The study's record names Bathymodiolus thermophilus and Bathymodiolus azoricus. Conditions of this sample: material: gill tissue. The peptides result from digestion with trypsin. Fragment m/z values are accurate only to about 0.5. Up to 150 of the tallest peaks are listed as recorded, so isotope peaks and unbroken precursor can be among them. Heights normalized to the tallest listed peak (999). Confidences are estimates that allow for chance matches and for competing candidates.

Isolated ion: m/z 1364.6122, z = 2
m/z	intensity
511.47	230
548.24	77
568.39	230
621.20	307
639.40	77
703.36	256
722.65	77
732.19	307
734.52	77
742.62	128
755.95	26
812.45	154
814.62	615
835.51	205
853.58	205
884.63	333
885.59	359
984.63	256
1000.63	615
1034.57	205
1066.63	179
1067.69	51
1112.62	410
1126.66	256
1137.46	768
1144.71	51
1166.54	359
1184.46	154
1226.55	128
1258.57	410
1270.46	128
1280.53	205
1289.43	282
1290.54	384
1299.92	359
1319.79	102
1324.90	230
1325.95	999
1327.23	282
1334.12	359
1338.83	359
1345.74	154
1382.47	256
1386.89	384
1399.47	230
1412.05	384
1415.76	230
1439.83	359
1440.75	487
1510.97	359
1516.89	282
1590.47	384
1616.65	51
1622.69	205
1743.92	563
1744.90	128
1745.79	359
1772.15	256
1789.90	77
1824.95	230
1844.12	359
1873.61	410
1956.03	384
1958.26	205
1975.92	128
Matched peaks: {"639.40": "y6", "1289.43": "y12", "1616.65": "y15", "1844.12": "y17", "885.59": "b9", "984.63": "b10", "1112.62": "b11", "1324.90": "b13", "1439.83": "b14"}
Rank 1: TGDKAPMAIVQLVDFDSTEAN(+0.98)DSTDS (about even, 40%)